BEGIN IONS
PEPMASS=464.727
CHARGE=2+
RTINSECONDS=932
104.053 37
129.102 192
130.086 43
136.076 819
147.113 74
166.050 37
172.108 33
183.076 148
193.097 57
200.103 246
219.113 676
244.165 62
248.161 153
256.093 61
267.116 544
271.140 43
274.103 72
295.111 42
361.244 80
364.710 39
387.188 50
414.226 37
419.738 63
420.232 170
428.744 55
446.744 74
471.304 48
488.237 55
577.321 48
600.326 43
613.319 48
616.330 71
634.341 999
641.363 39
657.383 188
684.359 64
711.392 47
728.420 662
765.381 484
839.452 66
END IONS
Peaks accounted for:
immonium M 104.053
y1-H2O 129.102
y1-NH3 130.086
immonium Y 136.076
y1 147.113
y2 248.161
int GSE-H2O 256.093
a2 267.116
int GSE 274.103
b2 295.111
y3 361.244
int GSEL 387.188
y5 577.321
y6-H2O 616.330
y6 634.341
y7 765.381
Peptide candidates:
1. YMGSELTK: 99%
Modifications: none | Formula: C40H65N9O14S | Monoisotopic mass: 927.4372 Da | Bond coverage: 6 of 7 | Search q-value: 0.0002 | Protein match: D-3-phosphoglycerate dehydrogenase (Amuc_0705, B2UQ07)

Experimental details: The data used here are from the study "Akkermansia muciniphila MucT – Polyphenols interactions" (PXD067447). The specimen is from Akkermansia muciniphila ATCC BAA-835. The protein sample was treated with trypsin for digestion. Spectra were acquired by HCD fragmentation; the instrument was Orbitrap Exploris 480.